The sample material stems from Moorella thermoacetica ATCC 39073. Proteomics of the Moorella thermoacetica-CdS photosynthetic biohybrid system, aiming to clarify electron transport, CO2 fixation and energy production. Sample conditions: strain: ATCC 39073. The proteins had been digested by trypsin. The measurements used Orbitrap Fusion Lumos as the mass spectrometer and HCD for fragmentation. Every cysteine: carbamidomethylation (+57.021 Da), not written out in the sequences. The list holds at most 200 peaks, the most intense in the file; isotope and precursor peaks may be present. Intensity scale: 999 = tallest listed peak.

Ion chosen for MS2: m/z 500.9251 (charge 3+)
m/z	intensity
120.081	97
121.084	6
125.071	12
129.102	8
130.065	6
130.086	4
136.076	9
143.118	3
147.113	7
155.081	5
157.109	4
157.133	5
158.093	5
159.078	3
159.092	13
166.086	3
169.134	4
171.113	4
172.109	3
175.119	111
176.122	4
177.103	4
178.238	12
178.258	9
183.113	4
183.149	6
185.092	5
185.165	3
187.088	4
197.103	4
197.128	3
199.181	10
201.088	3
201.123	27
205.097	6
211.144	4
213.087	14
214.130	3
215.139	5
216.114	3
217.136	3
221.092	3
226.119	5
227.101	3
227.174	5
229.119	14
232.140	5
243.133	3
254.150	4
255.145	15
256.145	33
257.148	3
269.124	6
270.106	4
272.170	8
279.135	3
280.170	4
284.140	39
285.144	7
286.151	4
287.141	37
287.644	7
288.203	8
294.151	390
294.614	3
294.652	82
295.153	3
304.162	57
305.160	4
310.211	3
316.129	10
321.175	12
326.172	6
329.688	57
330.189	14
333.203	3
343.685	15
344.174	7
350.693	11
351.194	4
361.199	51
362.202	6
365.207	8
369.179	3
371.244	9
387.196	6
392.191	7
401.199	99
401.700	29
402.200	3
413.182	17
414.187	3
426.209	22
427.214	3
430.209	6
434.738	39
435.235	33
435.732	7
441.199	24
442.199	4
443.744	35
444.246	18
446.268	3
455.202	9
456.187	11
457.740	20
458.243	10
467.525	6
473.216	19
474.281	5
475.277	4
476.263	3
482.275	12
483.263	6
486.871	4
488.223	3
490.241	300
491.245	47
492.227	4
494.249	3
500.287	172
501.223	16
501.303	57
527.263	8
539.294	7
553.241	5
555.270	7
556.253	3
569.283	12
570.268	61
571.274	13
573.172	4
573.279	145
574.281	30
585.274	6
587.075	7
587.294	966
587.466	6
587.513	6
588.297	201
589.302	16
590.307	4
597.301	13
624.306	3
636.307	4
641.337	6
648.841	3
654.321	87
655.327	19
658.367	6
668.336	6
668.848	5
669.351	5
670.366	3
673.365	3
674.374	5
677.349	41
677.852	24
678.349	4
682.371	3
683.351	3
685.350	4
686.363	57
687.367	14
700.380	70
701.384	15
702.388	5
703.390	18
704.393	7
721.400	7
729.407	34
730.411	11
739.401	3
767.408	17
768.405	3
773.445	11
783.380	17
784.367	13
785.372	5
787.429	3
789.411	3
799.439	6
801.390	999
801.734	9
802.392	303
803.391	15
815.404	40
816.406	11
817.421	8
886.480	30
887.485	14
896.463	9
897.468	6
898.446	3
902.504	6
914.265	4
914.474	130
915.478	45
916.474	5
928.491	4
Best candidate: FGRPDLDLPWER (99%)
Precursor mass error: +0.9 ppm
Bond coverage: 10 of 11
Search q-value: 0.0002
Precursor neutral mass: 1499.753 Da
Cleavage: one end was not made by the enzyme
Order not shown by the fragments: P4-D5
Assignments: 175.119 is y1, 304.162 is y2, 490.241 is y3, 587.294 is y4, 294.151 is y4²⁺, 700.380 is y5, 350.693 is y5²⁺, 815.404 is y6, 928.491 is y7, 648.841 is y10²⁺, 677.349 is y11²⁺, 205.097 is b2, 361.199 is b3, 573.279 is b5, 287.141 is b5²⁺, 686.363 is b6, 343.685 is b6²⁺, 801.390 is b7, 401.199 is b7²⁺, 914.474 is b8, 457.740 is b8²⁺, 157.109 is y1-H2O, 158.093 is y1-NH3, 286.151 is y2-H2O, 473.216 is y3-NH3, 569.283 is y4-H2O, 570.268 is y4-NH3, 682.371 is y5-H2O, 683.351 is y5-NH3, 187.088 is b2-H2O, 344.174 is b3-NH3, 555.270 is b5-H2O, 556.253 is b5-NH3, 783.380 is b7-H2O, 784.367 is b7-NH3, 392.191 is b7-H2O²⁺, 896.463 is b8-H2O, 177.103 is a2, 333.203 is a3, 658.367 is a6, 886.480 is a8, 183.149 is internal LP-CO, 185.092 is internal PD-CO, 201.123 is internal DL-CO, 211.144 is internal LP, 213.087 is internal PD, 214.130 is internal GR, 229.119 is internal DL, 256.145 is internal PW-CO, 284.140 is internal PW, 316.129 is internal WE, 326.172 is internal PDL, 413.182 is internal PWE, 426.209 is internal GRPD, 441.199 is internal PDLD, 482.275 is internal RPDL, 120.081 is immonium F, 159.092 is immonium W, 121.084 is immonium F 13C, 176.122 is y1 13C, 257.148 is internal PW-CO 13C, 285.144 is internal PW 13C, 287.644 is b5²⁺ 13C, 294.652 is y4²⁺ 13C, 295.153 is y4²⁺ 13C2, 351.194 is y5²⁺ 13C, 362.202 is b3 13C, 401.700 is b7²⁺ 13C, 402.200 is b7²⁺ 13C2, 414.187 is internal PWE 13C, 427.214 is internal GRPD 13C, 442.199 is internal PDLD 13C, 458.243 is b8²⁺ 13C, 491.245 is y3 13C, 571.274 is y4-NH3 13C, 574.281 is b5 13C, 588.297 is y4 13C, 589.302 is y4 13C2, 590.307 is y4 13C3, 677.852 is y11²⁺ 13C, 678.349 is y11²⁺ 13C2, 687.367 is b6 13C, 701.384 is y5 13C, 702.388 is y5 13C2, 785.372 is b7-NH3 13C, 802.392 is b7 13C, 803.391 is b7 13C2, 816.406 is y6 13C, 887.485 is a8 13C, 897.468 is b8-H2O 13C, 915.478 is b8 13C, 916.474 is b8 13C2